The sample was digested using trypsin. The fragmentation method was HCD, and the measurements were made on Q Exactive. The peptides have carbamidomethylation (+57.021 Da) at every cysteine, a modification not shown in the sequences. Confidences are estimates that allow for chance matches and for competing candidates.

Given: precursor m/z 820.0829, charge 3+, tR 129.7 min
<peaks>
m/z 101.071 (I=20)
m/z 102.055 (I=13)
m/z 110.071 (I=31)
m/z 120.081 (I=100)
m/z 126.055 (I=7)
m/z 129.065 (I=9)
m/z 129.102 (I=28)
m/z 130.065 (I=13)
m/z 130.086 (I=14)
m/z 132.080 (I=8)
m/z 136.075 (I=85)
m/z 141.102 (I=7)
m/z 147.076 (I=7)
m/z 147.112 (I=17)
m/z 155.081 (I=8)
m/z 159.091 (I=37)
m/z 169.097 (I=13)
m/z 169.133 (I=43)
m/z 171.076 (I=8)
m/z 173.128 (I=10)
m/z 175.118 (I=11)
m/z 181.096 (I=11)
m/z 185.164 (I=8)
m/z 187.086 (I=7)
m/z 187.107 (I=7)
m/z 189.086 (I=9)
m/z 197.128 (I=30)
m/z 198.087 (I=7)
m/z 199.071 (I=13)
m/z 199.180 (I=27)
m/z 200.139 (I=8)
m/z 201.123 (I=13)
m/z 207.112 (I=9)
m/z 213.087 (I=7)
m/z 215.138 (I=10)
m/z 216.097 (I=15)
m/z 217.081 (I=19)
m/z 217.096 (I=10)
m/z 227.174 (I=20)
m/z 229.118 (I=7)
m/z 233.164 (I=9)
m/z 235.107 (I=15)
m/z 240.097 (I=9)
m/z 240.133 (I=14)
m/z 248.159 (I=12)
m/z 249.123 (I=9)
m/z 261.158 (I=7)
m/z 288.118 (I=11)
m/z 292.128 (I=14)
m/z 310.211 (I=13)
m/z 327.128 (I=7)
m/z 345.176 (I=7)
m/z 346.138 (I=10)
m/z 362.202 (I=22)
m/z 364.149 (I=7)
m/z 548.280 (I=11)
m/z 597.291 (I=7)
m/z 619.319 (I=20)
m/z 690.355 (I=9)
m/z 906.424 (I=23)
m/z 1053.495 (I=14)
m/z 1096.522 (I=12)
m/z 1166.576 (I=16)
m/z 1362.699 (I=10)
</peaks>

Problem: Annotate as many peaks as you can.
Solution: 147.112 y1 | 248.159 y2 | 362.202 y3 | 548.280 y4 | 619.319 y5 | 690.355 y6 | 906.424 y8 | 1053.495 y9 | 1166.576 y10 | 1362.699 y12 | 227.174 b2 | 1096.522 b9 | 129.102 y1-H2O | 130.086 y1-NH3 | 345.176 y3-NH3 | 199.180 a2 | 169.133 internal PV-CO | 189.086 internal SE-CO | 197.128 internal PV | 198.087 internal SQ-H2O | 199.071 internal SE-H2O | 207.112 internal FS-CO | 216.097 internal SQ | 217.081 internal SE | 217.096 internal FS-H2O | 233.164 internal LF-CO | 235.107 internal FS | 261.158 internal LF | 288.118 internal SEA | 292.128 internal QY | 310.211 internal PVL | 346.138 internal FSE-H2O | 364.149 internal FSE | 101.071 Imm-Q | 102.055 Imm-E | 120.081 Imm-F | 136.075 Imm-Y | 159.091 Imm-W

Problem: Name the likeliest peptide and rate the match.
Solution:
1. ILFSESQYQPVLFSEAAWNTK 99%

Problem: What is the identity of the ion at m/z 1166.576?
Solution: The peak at m/z 1166.576 is the ion y10, which here means the last 10 residues (LFSEAAWNTK), charge 1+.

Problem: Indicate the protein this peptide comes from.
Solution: Actin-like protein 6B, putative (bma-swsn-6, A0A0H5S0H8), residues 108 to 128.

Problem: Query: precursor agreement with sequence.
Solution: Calculated m/z 820.0812 implies an error of +2.1 ppm.

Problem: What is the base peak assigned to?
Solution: m/z 120.081 corresponds to Imm-F, i.e. the immonium ion of phenylalanine.